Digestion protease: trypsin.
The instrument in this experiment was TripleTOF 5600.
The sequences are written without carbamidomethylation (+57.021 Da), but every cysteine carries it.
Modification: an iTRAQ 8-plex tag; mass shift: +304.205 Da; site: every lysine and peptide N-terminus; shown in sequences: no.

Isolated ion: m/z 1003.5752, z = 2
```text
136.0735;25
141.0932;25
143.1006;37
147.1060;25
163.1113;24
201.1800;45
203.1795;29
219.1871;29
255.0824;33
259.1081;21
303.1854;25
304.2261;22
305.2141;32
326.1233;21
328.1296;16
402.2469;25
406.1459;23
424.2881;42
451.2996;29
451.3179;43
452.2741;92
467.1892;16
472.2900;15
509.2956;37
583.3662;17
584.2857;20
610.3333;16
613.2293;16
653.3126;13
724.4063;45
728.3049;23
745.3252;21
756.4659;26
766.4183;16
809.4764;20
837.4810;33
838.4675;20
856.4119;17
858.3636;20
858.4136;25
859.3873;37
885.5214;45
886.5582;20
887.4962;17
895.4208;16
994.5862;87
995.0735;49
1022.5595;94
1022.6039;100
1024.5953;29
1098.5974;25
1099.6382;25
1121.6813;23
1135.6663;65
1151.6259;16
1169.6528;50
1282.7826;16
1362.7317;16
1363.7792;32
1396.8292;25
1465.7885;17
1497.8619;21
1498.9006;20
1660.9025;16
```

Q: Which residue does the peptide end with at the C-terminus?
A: Arginine, written R.

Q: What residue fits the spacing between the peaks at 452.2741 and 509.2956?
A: The difference is 57.0215, which corresponds to glycine (G), residue mass 57.0215.

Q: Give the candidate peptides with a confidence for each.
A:
1. FGTNLANVELQLVQR (99%)

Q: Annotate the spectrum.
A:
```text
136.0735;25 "?"
141.0932;25 "?"
143.1006;37 "?"
147.1060;25 "?"
163.1113;24 "?"
201.1800;45 "?"
203.1795;29 "?"
219.1871;29 "?"
255.0824;33 "?"
259.1081;21 "?"
303.1854;25 "?"
304.2261;22 "?"
305.2141;32 "cleaved tag"
326.1233;21 "?"
328.1296;16 "?"
402.2469;25 "y3"
406.1459;23 "?"
424.2881;42 "a1"
451.2996;29 "?"
451.3179;43 "?"
452.2741;92 "b1"
467.1892;16 "?"
472.2900;15 "?"
509.2956;37 "b2"
583.3662;17 "?"
584.2857;20 "?"
610.3333;16 "?"
613.2293;16 "?"
653.3126;13 "?"
724.4063;45 "b4"
728.3049;23 "?"
745.3252;21 "?"
756.4659;26 "y6"
766.4183;16 "?"
809.4764;20 "?"
837.4810;33 "b5"
838.4675;20 "?"
856.4119;17 "?"
858.3636;20 "?"
858.4136;25 "?"
859.3873;37 "?"
885.5214;45 "y7"
886.5582;20 "?"
887.4962;17 "?"
895.4208;16 "?"
994.5862;87 "?"
995.0735;49 "precursor-NH3^2"
1022.5595;94 "b7"
1022.6039;100 "?"
1024.5953;29 "?"
1098.5974;25 "?"
1099.6382;25 "?"
1121.6813;23 "?"
1135.6663;65 "?"
1151.6259;16 "?"
1169.6528;50 "y10"
1282.7826;16 "?"
1362.7317;16 "?"
1363.7792;32 "b10"
1396.8292;25 "?"
1465.7885;17 "?"
1497.8619;21 "y13"
1498.9006;20 "?"
1660.9025;16 "?"
```

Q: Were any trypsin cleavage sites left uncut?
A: None.